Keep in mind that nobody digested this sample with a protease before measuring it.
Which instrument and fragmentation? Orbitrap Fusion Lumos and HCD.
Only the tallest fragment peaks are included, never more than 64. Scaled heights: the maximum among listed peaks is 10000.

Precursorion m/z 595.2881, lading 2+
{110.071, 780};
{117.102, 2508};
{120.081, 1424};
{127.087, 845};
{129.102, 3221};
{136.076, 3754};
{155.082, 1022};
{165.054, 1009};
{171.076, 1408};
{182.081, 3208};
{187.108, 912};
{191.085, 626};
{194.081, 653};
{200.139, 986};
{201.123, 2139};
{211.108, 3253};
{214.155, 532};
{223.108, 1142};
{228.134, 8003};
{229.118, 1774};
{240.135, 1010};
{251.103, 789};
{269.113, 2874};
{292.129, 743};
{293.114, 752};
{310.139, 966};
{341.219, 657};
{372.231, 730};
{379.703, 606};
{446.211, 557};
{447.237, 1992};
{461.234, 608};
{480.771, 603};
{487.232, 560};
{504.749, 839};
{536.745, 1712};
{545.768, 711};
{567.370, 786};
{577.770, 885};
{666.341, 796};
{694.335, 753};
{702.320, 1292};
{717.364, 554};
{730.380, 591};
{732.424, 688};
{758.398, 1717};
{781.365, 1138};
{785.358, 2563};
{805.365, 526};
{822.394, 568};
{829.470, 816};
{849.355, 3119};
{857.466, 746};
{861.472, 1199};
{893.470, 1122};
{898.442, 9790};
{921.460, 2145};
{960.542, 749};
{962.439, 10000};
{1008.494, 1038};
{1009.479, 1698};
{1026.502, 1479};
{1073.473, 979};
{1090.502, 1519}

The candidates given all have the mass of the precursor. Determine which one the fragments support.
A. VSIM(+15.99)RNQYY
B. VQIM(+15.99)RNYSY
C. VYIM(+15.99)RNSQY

The answer is B. How many b and y ions match? 6 for A, 14 for B and 5 for C.

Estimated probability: 99%
Ion assignments: {"imm(Y)": 136.08, "y1": 182.08, "a2": 200.14, "b2-NH3": 211.11, "b2": 228.13, "y2-H2O": 251.10, "y2": 269.11, "b3": 341.22, "b6²⁺": 379.70, "b7²⁺": 461.23, "b8²⁺": 504.75, "y8-H2O²⁺": 536.75, "y5": 702.32, "b6": 758.40, "y6-CH4SO": 785.36, "y6": 849.36, "b7-CH4SO": 857.47, "a7": 893.47, "y7-CH4SO": 898.44, "b7": 921.46, "y7": 962.44, "b8": 1008.49, "y8-CH4SO": 1026.50, "y8-NH3": 1073.47, "y8": 1090.50}